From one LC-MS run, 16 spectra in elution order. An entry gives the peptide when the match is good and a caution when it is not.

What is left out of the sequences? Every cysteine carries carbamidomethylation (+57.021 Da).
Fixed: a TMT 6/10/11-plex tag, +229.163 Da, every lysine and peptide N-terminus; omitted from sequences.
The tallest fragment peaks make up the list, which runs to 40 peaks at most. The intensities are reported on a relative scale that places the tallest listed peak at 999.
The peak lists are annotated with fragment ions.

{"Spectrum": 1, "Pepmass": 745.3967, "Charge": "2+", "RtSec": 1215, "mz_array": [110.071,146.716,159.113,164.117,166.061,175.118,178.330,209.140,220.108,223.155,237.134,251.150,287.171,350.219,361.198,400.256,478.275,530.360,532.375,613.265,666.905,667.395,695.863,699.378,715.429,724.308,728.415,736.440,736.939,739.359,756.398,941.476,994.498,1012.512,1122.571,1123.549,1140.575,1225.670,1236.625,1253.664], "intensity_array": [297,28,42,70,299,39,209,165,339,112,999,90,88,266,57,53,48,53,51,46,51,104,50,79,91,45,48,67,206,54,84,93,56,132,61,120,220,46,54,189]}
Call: no confident match

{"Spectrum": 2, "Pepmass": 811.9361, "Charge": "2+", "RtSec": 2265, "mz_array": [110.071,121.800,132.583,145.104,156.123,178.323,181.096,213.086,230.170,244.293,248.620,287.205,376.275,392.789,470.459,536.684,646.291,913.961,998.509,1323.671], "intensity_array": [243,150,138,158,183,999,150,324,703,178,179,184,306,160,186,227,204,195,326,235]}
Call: no peptide assigned

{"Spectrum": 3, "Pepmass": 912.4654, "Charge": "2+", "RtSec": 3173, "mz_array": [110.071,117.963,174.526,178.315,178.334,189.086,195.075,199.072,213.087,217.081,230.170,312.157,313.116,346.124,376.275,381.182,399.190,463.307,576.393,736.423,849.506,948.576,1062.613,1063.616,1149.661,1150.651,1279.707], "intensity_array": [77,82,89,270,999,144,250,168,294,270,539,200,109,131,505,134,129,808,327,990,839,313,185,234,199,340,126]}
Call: no confident match

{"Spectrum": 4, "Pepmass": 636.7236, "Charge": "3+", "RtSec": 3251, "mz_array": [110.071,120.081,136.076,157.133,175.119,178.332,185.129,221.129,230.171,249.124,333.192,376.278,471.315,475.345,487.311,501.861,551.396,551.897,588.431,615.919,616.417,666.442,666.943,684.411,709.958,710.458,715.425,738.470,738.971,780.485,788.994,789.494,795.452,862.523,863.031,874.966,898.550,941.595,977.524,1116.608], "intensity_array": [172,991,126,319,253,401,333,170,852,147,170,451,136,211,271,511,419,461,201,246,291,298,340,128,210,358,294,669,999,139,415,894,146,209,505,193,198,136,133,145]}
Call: unknown

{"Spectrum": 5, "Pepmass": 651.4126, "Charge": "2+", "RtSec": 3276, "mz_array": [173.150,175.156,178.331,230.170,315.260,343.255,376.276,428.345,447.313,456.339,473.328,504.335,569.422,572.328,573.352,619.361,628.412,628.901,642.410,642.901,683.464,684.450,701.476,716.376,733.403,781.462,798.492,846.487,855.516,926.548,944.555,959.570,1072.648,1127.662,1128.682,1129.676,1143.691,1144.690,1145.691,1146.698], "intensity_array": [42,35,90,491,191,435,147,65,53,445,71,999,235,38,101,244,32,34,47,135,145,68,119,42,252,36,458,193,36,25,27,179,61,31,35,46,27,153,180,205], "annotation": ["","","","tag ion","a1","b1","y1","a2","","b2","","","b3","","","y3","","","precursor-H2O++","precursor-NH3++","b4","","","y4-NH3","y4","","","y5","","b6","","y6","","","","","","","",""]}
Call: LLLNENK (long shot, 15%); else LLLENNK (long shot, 10%)

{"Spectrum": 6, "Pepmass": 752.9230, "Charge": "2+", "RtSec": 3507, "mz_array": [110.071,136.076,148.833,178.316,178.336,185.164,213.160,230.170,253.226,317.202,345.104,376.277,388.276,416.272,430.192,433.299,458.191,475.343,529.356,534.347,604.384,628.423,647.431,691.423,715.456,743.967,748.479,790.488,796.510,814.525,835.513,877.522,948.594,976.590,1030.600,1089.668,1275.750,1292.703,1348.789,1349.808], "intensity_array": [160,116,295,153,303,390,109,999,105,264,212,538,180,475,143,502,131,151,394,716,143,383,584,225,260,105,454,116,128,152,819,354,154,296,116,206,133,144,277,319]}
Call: not identified
Part of the spectrum fits: SVLVSVSEVK, charge 2, m/z 752.97; its peaks: y1 376.28, b2 416.27, y2 475.34, b3 529.36, y3 604.38, b4 628.42, y4 691.42, b5 715.46, y5 790.49, b6 814.53, y6 877.52, y7 976.59, b8 1030.60, y8 1089.67

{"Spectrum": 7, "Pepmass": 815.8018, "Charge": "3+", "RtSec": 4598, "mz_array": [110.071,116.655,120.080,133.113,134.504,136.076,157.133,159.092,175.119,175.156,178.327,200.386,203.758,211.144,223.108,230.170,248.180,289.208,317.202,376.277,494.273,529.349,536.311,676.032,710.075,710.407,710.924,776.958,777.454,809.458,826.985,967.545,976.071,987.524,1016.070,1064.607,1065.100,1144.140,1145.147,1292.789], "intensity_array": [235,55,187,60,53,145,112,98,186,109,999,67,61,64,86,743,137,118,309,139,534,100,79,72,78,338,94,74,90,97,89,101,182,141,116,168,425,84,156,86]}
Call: no confident match

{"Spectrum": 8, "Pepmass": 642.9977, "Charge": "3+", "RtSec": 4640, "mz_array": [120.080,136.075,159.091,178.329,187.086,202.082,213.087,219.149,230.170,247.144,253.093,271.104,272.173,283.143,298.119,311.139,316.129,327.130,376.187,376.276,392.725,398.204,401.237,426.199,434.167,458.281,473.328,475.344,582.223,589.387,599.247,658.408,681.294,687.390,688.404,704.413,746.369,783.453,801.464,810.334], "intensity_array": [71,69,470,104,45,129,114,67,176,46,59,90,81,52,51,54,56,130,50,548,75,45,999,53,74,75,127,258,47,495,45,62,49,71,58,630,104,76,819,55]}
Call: unknown

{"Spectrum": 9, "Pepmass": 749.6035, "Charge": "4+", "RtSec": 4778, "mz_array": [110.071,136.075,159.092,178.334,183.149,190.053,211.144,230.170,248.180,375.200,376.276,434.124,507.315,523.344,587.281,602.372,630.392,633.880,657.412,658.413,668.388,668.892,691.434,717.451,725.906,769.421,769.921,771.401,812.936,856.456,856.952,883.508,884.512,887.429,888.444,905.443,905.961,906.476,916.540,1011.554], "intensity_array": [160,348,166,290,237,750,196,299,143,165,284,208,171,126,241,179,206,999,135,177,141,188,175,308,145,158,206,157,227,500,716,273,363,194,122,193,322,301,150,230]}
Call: not identified
Part of the spectrum fits: GVLTGPEYEALDALPDAER, charge 3, m/z 749.06; its peaks: y3 375.20, y5 587.28, b5 657.41, y7 771.40, b7 883.51

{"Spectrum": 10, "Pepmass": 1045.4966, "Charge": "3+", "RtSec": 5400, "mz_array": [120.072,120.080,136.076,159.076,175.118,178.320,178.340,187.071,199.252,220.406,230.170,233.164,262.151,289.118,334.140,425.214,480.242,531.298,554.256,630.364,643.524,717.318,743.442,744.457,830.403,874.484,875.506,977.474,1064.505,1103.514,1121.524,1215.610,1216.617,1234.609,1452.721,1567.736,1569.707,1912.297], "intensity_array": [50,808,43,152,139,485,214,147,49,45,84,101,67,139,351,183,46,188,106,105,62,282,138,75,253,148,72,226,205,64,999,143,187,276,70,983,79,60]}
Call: no confident match

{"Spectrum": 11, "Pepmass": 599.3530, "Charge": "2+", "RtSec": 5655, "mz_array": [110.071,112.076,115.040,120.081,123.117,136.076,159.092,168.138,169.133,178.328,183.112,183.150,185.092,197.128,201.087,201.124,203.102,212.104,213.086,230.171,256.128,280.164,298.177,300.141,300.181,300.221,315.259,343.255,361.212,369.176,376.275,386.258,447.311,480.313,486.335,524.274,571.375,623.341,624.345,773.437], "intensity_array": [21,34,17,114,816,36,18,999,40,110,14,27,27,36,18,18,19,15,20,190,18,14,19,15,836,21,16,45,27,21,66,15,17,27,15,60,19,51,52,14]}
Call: not identified

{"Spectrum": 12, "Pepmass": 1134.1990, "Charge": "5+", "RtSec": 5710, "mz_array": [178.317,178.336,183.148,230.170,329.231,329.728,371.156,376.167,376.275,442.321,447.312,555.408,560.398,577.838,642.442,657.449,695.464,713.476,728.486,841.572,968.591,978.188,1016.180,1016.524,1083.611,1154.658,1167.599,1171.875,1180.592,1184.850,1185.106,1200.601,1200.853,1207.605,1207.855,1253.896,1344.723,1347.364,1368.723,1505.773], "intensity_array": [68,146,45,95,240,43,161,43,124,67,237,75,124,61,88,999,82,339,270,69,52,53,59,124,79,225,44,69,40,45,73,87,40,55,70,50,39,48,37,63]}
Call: no reliable match

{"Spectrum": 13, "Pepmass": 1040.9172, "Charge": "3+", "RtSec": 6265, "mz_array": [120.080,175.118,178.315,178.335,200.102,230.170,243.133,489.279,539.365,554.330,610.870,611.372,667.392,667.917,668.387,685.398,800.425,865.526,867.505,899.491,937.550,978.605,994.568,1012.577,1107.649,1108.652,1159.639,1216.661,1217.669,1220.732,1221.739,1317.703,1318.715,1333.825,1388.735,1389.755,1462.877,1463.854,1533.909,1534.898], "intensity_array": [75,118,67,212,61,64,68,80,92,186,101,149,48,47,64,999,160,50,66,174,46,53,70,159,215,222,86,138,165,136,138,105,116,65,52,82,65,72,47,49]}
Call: unknown

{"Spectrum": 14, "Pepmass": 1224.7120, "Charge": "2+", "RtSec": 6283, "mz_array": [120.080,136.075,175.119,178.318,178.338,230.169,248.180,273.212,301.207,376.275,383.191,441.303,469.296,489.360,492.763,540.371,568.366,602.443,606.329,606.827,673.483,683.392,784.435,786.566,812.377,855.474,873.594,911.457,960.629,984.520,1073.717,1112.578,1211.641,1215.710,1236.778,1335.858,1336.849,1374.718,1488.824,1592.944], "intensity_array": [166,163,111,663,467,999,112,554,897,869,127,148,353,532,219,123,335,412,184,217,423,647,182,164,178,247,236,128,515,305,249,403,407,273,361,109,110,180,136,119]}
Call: unassigned

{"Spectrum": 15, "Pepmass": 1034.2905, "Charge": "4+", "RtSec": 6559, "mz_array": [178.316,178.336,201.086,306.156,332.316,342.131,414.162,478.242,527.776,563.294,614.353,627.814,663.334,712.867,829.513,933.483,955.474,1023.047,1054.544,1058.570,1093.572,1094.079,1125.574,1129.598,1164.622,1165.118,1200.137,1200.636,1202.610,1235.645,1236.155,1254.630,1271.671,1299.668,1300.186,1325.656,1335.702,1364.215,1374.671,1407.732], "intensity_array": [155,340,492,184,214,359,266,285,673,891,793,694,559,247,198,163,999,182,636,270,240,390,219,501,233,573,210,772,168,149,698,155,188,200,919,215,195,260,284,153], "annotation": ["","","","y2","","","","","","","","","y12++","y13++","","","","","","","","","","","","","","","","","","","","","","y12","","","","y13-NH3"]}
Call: SELEAQTGLQILQTGVGQREEAAAVLPQTAHSTSPMR (toss-up, 40%)

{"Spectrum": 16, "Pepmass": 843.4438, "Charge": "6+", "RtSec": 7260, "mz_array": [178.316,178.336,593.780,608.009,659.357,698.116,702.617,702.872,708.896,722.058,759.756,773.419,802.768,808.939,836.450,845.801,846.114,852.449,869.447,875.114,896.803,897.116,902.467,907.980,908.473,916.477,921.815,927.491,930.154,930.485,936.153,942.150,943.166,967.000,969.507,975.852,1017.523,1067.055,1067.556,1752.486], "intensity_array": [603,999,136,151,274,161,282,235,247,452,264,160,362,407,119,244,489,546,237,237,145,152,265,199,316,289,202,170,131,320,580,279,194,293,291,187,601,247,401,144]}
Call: unidentified

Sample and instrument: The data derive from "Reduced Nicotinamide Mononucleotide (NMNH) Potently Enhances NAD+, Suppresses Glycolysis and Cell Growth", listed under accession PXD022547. Sample from Homo sapiens. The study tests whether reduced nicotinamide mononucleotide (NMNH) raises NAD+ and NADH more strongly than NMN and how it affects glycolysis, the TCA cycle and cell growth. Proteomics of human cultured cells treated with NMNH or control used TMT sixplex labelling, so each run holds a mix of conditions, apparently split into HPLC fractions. Proteins extracted in 8 M urea, reduced, alkylated, trypsin digested 14 h, TMT sixplex labelled, pooled, desalted, HPLC fractionated; nano-LC-MS/MS on Orbitrap Fusion Lumos in data-dependent acquisition. Sample details: material: cultured cells. Proteolysis was carried out with trypsin. Instrument = Orbitrap Fusion Lumos; fragmentation = HCD.